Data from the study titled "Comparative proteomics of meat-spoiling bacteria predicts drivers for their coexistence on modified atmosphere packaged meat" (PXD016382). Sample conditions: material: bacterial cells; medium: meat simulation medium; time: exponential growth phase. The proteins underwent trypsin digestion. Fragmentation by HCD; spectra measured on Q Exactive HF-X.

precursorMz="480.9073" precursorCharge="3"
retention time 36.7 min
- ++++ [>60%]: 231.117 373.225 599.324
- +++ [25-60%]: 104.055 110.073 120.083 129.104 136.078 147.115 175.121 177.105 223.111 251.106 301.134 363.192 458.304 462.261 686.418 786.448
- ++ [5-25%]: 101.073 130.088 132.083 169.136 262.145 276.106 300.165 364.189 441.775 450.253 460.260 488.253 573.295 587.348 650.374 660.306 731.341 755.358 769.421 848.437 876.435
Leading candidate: FGPH(+57.02)TLAGDDPTR, 0.20; (+57.02)-FGPHTLAGDDPTR, 0.15
The site of the modification is ambiguous.
Measured neutral mass: 1439.700 Da
Assignments (best match): {"110.073": "Imm-H", "120.083": "Imm-F", "175.121": "y1+", "177.105": "a2+", "373.225": "y3+", "488.253": "y4+", "660.306": "y6+", "731.341": "y7+"}